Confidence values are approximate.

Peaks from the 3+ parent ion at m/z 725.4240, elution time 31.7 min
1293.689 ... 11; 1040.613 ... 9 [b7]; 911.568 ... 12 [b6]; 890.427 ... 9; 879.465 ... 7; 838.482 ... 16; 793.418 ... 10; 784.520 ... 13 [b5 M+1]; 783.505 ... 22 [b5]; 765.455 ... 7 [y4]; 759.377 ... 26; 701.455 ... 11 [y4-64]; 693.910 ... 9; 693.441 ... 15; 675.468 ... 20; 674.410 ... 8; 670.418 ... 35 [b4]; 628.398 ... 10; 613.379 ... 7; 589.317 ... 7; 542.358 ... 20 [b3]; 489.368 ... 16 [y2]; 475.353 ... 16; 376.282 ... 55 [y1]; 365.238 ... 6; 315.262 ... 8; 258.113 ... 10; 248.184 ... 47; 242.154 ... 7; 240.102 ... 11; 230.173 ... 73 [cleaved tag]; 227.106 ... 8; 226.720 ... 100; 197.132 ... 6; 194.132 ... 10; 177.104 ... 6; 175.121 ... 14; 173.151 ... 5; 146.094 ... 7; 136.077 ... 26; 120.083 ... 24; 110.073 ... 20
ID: [TMT6plex]-ALQQLQEQQLEM[Oxidation]LK[TMT6plex]
Confidence: 99%
Elemental formula: C89[13C]8H166N22[15N]2O29S
Cleavages seen: 8 of 13
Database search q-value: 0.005
Observed mass: 2173.250 Da

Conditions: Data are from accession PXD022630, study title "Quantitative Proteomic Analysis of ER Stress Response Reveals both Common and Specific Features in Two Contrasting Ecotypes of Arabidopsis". The sample originates from Arabidopsis thaliana. Sample details: material: whole seedlings. The peptides result from digestion with trypsin. Instrument: Q Exactive (fragmentation by HCD).